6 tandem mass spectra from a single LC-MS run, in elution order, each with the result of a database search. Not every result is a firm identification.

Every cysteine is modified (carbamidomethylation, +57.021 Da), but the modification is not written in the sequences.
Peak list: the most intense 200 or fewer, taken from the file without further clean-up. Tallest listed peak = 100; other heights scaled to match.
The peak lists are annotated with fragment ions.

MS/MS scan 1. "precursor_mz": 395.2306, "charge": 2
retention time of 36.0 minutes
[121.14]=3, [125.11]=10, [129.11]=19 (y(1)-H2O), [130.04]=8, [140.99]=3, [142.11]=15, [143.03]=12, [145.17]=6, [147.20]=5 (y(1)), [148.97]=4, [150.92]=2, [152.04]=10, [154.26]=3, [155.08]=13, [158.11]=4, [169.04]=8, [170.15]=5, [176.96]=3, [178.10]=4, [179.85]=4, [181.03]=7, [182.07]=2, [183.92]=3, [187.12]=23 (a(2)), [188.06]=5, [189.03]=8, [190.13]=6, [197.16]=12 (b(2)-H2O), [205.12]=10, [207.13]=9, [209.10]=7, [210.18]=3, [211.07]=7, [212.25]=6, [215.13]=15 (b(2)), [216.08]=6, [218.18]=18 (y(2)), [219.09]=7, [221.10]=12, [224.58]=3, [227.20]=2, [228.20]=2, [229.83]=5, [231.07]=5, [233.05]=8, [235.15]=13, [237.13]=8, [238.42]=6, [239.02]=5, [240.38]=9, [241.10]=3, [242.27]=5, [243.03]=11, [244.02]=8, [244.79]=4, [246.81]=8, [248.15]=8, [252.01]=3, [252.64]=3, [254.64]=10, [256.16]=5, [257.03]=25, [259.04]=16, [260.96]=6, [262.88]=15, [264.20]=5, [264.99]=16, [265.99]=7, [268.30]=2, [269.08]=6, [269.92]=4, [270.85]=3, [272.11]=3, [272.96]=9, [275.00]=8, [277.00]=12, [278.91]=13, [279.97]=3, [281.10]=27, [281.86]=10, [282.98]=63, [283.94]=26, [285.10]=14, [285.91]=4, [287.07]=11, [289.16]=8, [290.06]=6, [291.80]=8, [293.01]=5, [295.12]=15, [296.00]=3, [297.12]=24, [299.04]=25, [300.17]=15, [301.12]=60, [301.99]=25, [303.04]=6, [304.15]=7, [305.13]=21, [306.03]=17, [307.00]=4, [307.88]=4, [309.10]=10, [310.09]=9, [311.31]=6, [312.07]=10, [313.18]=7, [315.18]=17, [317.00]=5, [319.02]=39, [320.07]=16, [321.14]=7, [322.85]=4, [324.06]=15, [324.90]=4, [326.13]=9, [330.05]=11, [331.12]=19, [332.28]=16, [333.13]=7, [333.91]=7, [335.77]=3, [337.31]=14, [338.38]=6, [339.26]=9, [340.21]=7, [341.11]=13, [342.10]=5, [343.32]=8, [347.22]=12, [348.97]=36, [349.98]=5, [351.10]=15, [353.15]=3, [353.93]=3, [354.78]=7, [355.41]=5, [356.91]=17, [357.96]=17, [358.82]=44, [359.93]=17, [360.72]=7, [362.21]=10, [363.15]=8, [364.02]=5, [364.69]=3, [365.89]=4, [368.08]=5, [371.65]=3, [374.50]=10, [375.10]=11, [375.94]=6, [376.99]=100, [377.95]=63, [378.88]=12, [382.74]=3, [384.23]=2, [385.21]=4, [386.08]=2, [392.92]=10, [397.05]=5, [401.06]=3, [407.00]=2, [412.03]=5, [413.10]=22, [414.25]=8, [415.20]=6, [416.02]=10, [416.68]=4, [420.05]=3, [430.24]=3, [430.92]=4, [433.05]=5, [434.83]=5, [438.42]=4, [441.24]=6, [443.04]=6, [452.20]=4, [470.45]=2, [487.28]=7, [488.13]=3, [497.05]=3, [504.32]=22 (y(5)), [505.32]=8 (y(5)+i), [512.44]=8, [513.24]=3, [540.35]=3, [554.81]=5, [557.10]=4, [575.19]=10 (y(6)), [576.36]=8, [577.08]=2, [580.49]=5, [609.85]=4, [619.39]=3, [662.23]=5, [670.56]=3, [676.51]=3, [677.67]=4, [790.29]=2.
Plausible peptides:
1) LTAATNAK, probability 0.55

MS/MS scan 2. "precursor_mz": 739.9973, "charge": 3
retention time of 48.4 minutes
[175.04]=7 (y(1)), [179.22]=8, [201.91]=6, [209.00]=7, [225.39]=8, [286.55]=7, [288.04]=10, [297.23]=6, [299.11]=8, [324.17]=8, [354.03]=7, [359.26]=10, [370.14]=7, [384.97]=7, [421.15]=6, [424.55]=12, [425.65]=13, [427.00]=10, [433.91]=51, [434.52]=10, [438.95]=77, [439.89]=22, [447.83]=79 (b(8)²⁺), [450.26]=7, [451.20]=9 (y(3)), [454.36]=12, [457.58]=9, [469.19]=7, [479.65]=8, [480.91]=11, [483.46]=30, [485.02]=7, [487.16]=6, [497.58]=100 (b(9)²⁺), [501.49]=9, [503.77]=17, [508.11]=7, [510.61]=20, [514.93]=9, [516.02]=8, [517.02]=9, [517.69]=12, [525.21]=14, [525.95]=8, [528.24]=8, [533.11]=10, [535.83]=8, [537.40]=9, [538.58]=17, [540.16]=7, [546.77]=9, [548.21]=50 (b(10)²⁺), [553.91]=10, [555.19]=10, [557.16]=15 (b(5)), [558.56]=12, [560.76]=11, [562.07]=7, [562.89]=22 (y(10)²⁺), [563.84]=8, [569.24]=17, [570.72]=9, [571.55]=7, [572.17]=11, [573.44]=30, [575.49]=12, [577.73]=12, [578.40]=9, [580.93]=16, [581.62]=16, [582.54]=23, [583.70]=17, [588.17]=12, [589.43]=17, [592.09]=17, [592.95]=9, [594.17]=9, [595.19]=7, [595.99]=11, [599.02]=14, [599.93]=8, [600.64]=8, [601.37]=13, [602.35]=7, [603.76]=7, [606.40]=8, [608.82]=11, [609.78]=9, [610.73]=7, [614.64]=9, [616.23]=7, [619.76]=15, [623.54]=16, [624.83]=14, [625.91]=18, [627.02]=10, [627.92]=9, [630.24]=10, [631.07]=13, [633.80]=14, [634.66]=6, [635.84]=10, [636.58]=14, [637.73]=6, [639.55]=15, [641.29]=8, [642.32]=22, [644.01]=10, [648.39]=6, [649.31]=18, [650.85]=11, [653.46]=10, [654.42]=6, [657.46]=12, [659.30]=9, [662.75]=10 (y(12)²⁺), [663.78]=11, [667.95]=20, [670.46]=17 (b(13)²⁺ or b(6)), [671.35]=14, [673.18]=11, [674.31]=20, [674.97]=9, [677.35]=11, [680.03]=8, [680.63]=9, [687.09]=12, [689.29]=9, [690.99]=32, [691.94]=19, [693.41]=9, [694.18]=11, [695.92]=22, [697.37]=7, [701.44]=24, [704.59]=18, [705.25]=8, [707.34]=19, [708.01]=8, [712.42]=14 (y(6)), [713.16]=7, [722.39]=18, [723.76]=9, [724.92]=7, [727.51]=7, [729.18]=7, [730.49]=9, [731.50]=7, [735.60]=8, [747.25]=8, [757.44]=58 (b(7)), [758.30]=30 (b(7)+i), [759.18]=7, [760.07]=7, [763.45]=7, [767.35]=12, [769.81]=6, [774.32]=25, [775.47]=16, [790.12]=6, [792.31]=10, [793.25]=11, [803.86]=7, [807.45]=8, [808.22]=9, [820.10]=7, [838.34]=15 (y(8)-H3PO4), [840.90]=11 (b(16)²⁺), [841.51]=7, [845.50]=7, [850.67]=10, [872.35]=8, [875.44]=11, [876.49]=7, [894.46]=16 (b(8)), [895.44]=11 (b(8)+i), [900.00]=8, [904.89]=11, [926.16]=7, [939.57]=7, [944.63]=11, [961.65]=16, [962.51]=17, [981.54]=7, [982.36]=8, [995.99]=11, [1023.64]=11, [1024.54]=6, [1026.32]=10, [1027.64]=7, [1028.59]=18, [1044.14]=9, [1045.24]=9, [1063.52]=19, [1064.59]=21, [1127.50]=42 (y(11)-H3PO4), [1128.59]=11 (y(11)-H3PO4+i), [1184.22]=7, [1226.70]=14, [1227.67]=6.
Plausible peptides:
1) RSQQGLSHVTSTGS(+79.97)SSSM(+15.99)ER, probability 0.35
2) RSQQGLSHVTSTGSS(+79.97)SSM(+15.99)ER, probability 0.25
3) RSQQGLSHVTSTGSSS(+79.97)SM(+15.99)ER, probability 0.25
4) RSQQGLSHVTSTGSSSS(+79.97)M(+15.99)ER, probability 0.05
The fragments leave the site open.

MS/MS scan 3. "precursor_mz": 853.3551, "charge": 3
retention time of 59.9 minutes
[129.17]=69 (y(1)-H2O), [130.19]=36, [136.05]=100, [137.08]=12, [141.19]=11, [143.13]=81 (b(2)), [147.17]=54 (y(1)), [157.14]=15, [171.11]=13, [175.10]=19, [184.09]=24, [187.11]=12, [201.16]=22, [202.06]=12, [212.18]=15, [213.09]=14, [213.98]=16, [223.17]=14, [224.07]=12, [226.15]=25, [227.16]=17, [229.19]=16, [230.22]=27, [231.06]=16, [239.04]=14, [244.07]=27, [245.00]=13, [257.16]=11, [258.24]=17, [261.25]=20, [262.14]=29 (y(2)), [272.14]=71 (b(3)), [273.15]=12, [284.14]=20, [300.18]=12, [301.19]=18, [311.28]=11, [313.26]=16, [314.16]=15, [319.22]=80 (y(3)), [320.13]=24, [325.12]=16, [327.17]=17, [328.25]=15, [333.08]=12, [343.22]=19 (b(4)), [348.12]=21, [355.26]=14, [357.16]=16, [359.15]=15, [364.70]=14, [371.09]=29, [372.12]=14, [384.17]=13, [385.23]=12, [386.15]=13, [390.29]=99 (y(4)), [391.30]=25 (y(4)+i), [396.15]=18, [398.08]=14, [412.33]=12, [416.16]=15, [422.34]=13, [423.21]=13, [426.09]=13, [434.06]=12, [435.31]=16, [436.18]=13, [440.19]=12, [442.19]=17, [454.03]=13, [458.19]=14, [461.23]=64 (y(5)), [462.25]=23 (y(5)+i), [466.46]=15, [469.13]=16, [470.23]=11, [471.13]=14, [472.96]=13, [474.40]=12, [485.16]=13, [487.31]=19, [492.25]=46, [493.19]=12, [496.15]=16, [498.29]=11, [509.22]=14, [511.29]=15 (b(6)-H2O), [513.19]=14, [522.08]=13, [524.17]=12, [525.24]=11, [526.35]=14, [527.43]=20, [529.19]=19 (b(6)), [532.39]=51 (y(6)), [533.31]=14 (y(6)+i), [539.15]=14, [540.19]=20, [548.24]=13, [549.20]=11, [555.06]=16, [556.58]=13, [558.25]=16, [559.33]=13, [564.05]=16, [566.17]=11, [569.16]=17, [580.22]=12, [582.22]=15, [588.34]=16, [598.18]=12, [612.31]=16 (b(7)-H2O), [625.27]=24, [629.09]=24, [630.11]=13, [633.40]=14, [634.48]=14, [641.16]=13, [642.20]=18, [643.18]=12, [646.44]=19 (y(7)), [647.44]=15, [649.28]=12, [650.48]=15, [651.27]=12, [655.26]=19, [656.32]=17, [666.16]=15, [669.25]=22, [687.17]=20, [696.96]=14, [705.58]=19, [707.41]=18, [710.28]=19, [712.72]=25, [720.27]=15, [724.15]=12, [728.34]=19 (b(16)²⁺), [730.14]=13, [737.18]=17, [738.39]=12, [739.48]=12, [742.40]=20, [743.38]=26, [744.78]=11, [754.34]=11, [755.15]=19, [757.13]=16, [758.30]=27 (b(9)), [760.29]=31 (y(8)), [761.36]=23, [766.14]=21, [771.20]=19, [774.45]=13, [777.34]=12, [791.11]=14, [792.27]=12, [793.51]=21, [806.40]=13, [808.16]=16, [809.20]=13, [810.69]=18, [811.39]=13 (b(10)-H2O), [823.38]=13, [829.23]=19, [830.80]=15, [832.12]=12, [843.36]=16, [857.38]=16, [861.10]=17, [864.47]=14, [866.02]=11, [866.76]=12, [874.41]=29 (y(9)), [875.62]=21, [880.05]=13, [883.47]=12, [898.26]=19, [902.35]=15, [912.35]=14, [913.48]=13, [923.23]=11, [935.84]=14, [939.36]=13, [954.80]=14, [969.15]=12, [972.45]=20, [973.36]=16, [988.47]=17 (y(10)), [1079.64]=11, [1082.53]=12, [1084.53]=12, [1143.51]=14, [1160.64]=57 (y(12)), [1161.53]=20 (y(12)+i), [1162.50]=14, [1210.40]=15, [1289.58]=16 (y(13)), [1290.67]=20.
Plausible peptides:
1) AAEAGETGAATS(+79.97)ATEGDNNNNAAAGDK, probability 0.50
2) AAEAGETGAATSAT(+79.97)EGDNNNNAAAGDK, probability 0.25
3) AAEAGETGAAT(+79.97)SATEGDNNNNAAAGDK, probability 0.20
The fragments leave the site open.

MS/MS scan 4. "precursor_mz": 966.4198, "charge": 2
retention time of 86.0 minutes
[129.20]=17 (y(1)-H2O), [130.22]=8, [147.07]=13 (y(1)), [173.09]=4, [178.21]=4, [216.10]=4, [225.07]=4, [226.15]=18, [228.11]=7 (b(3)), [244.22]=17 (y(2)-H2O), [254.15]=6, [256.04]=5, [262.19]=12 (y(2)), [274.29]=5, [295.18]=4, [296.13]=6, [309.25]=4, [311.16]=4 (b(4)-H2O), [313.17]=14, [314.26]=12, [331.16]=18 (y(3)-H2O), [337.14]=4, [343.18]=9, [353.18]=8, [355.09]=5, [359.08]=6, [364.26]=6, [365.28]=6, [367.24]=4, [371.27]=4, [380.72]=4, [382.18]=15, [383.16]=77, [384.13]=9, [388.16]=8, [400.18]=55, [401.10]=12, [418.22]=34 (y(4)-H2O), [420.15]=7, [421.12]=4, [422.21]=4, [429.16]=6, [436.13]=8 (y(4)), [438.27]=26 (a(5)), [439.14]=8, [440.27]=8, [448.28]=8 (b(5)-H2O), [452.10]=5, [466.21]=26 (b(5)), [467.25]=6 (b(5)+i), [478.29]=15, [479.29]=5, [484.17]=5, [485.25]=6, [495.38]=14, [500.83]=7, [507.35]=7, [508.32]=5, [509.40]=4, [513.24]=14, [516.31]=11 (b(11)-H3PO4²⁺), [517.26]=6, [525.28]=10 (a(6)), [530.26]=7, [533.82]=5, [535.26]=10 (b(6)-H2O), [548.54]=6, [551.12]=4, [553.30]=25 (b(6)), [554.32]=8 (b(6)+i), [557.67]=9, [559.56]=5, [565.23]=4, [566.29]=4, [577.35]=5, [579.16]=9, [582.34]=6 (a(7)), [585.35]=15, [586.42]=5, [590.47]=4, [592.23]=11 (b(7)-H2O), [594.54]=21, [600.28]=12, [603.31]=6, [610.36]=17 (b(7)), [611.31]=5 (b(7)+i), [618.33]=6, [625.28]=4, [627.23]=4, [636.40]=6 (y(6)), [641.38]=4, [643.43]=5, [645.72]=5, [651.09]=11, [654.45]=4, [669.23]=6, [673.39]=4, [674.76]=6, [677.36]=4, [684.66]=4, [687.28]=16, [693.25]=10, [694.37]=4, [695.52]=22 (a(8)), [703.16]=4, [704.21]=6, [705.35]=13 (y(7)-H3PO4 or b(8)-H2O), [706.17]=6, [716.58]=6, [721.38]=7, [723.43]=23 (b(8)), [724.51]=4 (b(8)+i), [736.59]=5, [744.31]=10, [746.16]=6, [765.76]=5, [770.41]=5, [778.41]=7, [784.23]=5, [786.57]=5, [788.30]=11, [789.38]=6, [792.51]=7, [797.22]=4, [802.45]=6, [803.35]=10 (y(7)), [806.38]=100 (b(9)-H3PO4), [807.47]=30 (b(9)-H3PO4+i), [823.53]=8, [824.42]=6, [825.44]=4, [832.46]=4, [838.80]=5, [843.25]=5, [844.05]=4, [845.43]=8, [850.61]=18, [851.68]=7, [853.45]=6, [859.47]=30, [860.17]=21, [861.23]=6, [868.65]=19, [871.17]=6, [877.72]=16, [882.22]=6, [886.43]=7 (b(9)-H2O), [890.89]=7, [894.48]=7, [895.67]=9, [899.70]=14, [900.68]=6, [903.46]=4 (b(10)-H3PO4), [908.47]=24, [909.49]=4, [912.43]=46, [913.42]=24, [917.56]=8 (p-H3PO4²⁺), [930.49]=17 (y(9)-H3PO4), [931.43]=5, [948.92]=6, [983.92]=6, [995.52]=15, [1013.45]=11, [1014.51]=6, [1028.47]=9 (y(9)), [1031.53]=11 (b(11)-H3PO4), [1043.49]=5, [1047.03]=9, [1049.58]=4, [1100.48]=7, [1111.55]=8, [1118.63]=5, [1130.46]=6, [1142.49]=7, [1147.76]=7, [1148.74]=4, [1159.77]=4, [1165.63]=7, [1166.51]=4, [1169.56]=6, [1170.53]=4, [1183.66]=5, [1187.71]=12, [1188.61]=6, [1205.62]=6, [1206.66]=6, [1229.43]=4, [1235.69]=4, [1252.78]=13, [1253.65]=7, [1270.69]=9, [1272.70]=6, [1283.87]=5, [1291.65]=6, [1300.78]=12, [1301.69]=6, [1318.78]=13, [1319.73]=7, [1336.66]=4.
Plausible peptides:
1) IGGTHSGLT(+79.97)PQS(+79.97)SISSDK, probability 0.60
2) IGGTHSGLT(+79.97)PQSSISS(+79.97)DK, probability 0.15
3) IGGTHSGLT(+79.97)PQSS(+79.97)ISSDK, probability 0.10
4) IGGTHSGLT(+79.97)PQSSIS(+79.97)SDK, probability 0.10
The fragments leave the site open.

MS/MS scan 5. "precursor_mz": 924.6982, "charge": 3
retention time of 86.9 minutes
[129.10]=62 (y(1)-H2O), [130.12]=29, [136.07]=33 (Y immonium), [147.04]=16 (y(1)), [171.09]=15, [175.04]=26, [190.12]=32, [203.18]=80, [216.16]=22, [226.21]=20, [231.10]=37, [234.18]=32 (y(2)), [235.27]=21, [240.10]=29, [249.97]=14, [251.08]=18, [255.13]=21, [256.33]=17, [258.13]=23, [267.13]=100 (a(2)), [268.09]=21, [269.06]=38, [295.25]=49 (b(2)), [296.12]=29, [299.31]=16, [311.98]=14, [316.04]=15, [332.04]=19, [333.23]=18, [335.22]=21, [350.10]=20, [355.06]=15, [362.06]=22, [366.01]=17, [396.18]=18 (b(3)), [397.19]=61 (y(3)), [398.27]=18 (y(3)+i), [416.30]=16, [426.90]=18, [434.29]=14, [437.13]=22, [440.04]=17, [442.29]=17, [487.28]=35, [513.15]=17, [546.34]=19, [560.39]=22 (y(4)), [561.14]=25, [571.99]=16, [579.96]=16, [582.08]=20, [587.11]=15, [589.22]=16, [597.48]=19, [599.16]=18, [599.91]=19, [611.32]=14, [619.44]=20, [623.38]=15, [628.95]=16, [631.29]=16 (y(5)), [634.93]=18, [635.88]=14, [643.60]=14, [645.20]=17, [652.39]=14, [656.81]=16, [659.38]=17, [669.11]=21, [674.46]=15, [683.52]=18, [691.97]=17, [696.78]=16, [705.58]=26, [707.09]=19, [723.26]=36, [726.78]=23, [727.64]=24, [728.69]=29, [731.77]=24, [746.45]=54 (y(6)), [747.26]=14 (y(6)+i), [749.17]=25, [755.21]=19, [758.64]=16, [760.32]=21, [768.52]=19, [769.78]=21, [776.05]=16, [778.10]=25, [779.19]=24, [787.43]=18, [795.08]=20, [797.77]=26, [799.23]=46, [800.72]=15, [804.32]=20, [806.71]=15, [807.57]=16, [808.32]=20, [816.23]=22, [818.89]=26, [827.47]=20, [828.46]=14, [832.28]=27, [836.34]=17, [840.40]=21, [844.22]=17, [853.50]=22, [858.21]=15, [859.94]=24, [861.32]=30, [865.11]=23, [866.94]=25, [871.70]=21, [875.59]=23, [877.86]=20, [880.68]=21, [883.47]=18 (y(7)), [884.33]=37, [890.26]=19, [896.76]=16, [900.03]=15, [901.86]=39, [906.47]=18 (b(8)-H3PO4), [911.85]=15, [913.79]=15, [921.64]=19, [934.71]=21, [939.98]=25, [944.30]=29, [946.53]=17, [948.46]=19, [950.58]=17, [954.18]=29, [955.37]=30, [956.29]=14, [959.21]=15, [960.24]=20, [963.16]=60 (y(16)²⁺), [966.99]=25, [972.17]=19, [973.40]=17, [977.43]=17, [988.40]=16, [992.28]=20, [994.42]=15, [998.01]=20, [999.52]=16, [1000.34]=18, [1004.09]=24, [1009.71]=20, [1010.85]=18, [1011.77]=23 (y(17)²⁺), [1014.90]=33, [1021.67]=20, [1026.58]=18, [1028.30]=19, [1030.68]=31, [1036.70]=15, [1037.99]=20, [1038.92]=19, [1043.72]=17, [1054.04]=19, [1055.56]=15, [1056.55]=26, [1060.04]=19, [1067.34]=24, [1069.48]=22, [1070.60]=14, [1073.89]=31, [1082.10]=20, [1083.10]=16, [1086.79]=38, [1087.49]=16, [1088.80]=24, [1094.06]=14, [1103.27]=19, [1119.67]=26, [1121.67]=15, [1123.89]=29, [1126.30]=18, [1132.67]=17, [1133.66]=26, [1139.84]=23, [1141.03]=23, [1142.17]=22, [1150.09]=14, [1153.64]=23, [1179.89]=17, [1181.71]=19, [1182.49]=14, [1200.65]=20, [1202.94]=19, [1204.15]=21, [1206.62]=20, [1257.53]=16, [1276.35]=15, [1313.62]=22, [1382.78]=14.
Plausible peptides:
1) M(+15.99)FTS(+79.97)TSPRNSSSLDS(+79.97)DHDAYYSK, probability 0.05
2) M(+15.99)FTS(+79.97)T(+79.97)SPRNSSSLDSDHDAYYSK, probability 0.05
3) M(+15.99)FTSTS(+79.97)PRNSSSLDS(+79.97)DHDAYYSK, probability 0.05
4) M(+15.99)FTS(+79.97)TSPRNSSS(+79.97)LDSDHDAYYSK, probability 0.05
The fragments leave the site open.

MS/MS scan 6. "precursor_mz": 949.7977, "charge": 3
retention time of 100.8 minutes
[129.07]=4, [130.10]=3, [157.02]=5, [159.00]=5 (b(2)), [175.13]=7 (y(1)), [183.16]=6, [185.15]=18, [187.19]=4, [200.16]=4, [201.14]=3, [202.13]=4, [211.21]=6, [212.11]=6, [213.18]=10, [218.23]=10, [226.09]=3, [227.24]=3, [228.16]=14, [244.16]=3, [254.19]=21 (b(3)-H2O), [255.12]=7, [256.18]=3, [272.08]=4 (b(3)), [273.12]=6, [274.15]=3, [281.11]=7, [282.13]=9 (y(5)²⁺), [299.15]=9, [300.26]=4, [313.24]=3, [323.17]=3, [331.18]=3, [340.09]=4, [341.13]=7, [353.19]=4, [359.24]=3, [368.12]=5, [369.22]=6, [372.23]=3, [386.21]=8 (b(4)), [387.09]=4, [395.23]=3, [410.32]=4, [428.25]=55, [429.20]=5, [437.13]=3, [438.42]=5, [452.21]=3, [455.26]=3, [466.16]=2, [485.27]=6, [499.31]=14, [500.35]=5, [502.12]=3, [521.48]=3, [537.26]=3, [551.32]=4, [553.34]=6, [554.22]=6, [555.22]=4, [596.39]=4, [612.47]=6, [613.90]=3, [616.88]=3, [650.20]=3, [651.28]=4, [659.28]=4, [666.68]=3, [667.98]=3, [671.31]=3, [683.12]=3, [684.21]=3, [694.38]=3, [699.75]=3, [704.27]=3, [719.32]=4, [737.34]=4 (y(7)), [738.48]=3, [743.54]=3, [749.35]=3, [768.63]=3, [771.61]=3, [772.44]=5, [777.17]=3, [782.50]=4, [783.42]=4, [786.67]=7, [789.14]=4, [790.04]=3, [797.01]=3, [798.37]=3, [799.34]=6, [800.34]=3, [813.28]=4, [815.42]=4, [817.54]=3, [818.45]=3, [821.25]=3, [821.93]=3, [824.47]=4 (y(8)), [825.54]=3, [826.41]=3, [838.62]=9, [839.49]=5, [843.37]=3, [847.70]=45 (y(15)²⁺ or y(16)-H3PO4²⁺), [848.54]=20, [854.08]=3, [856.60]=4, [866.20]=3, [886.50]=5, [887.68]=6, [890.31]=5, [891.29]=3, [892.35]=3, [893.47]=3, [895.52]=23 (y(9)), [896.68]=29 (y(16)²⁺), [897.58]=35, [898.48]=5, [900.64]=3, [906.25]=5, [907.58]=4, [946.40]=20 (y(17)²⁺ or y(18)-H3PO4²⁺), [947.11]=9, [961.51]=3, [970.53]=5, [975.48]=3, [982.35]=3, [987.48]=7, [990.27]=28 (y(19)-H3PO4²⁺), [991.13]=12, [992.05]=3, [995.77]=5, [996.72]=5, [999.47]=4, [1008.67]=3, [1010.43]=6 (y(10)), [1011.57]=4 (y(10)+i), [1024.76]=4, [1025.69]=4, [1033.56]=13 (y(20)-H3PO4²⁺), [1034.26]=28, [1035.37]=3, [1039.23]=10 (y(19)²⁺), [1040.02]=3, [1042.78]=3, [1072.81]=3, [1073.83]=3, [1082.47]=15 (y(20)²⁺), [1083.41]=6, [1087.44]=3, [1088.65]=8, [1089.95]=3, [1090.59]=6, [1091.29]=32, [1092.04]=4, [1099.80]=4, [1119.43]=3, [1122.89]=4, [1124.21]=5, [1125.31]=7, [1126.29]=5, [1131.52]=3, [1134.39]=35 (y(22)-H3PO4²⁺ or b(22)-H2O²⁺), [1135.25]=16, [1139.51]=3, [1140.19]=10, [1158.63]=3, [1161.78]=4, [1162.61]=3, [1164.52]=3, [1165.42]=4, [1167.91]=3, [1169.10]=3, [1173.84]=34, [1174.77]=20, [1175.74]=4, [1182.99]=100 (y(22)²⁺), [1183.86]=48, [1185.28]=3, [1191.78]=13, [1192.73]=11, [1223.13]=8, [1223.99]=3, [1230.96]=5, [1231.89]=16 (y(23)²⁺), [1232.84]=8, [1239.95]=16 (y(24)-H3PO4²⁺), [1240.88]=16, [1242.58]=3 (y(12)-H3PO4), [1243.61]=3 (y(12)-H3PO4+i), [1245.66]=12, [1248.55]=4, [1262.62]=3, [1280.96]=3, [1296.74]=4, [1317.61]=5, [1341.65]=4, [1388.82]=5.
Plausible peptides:
1) GTINPSNSSVVPVRVS(+79.97)YDASSSTSTVR, probability 0.85
2) GTINPSNSS(+79.97)VVPVRVSYDASSSTSTVR, probability 0.10
The fragments leave the site open.

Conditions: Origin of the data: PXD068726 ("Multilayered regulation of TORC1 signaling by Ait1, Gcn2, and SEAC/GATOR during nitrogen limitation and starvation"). The material is from Saccharomyces cerevisiae. For digestion, trypsin was used. Measurements were performed with Orbitrap Fusion Lumos as the instrument. Fragment m/z values are accurate only to about 0.5.